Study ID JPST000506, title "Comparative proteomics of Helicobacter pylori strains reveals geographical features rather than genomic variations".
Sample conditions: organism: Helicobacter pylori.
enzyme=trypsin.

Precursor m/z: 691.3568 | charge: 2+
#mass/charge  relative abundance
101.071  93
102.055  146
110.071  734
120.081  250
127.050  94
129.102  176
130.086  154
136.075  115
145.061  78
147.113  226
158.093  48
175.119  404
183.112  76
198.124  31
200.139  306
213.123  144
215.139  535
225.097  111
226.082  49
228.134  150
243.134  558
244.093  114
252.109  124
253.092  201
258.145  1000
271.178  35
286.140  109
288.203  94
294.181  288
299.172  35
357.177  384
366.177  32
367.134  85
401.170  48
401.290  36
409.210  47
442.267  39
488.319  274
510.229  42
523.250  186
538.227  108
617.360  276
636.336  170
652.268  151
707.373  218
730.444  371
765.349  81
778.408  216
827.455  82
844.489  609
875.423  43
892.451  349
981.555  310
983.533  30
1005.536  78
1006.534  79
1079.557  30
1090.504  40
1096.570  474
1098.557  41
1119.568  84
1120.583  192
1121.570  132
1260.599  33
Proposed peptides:
1) [Carbamidomethyl]-DIDHNIESIIR | 55%
2) D[Carbamidomethyl]IDHNIESIIR | 15%
3) none of these | 30%
The doubt is over which residue is modified.
Neutral mass: 1380.699 Da
Peaks accounted for, assuming the first:
102.055 E immonium
110.071 H immonium
145.061 a1
158.093 y1-NH3
175.119 y1
200.139 NI-CO internal
215.139 IE-CO internal
225.097 DH-CO internal
228.134 NI internal
243.134 IE internal
252.109 HN internal
253.092 DH internal
258.145 a2
271.178 y2-NH3
286.140 b2
288.203 y2
357.177 NIE internal
366.177 IDH internal
367.134 DHN internal
401.170 b3
401.290 y3
488.319 y4
510.229 a4
538.227 b4
617.360 y5
652.268 b5
730.444 y6
765.349 b6
827.455 y7-NH3
844.489 y7
981.555 y8
1079.557 y9-NH3
1096.570 y9